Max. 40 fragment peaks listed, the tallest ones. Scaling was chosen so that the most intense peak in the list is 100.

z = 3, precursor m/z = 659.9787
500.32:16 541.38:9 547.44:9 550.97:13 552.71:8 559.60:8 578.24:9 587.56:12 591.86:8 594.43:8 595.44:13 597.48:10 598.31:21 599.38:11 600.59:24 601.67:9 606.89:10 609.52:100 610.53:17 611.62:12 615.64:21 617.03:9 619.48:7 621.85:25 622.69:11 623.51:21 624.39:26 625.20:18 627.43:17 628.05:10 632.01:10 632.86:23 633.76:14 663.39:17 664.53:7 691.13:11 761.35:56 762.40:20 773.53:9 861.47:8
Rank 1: RNYILDQTNVYGS[+79.9663]AQR (prob. 90%)
Modifications: phosphorylation on S13; Elemental formula: C81H129N26O30P; Calculated mass: 1976.9106 Da; Error: +1.9 ppm; Explained intensity: 42%; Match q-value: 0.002; Source protein: Heterogeneous nuclear ribonucleoprotein U-like protein 1 (HNRNPUL1, Q9BUJ2); Position in protein: 500-515
Labelled peaks: {"500.32": "y5-H3PO4", "541.38": "y4", "547.44": "b4", "559.60": "b9++", "598.31": "y5", "599.38": "y5 isotope", "609.52": "b10++", "627.43": "precursor-H3PO4+++", "663.39": "y6-H3PO4", "664.53": "y6-H3PO4 isotope", "691.13": "b11++", "761.35": "y6"}

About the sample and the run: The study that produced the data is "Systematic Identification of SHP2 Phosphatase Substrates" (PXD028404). The analysed material came from Homo sapiens. The study identifies direct substrates of the tyrosine phosphatase SHP2 (PTPN11) by combining three phosphoproteomic experiments in SHP2-knockout HEK293 cells re-expressing wild-type or substrate-trapping (C459S/D425A) SHP2 after EGF stimulation. The experiments are pull-down of the trapping mutant complex, global phosphotyrosine profiling, and an in vitro dephosphorylation assay of vanadate-released trapped substrates. DOK1 pull-downs were used for validation. EGF-stimulated HEK293 cells; tryptic digestion; phosphopeptides enriched by PolyMAC after immunoprecipitation, or by PT66 pY antibody plus PolyMAC for global analysis; LC-MS/MS on LTQ Orbitrap Velos; Proteome Discoverer 2.2. Conditions of this sample: strain: HEK293 SHP2 knockout; material: cells; genotype: wild-type SHP2; treatment: EGF. Protein digestion was performed with trypsin. Acquired on LTQ Orbitrap Velos with CID. Fragment tolerance: 0.5 m/z.